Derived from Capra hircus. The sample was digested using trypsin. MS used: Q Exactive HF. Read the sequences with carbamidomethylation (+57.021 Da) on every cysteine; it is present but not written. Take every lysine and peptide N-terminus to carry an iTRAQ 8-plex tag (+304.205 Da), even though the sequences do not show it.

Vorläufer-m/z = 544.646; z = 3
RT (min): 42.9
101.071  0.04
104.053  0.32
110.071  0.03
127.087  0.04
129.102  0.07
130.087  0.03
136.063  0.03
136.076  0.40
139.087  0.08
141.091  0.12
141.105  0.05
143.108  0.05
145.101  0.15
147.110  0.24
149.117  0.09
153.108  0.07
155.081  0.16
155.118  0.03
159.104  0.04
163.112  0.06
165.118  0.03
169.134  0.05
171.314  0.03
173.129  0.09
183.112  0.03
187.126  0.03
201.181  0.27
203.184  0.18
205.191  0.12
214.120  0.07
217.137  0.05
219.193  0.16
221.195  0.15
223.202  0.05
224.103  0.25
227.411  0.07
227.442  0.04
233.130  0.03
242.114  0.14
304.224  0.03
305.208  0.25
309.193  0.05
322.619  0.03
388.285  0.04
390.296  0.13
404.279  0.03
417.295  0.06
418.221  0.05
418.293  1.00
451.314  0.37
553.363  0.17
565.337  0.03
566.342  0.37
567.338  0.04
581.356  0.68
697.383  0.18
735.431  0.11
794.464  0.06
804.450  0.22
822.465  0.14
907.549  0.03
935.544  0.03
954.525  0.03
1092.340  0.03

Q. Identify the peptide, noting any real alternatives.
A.
* IYPGSLMDK: secure

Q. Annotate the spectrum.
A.
104.053,Imm-M
127.087,PG-CO internal
136.076,Imm-Y
155.081,PG internal
224.103,PGS-H2O internal
242.114,PGS internal
390.296,a1
418.293,b1
451.314,y1
553.363,a2
566.342,y2
581.356,b2
697.383,y3
735.431,b4
794.464,a5
804.450,b5-H2O
822.465,b5
907.549,a6
935.544,b6
954.525,y6

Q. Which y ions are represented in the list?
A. y1, y2, y3 and y6.

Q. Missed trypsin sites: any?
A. No site was missed.

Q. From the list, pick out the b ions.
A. b1, b2, b4, b5 and b6.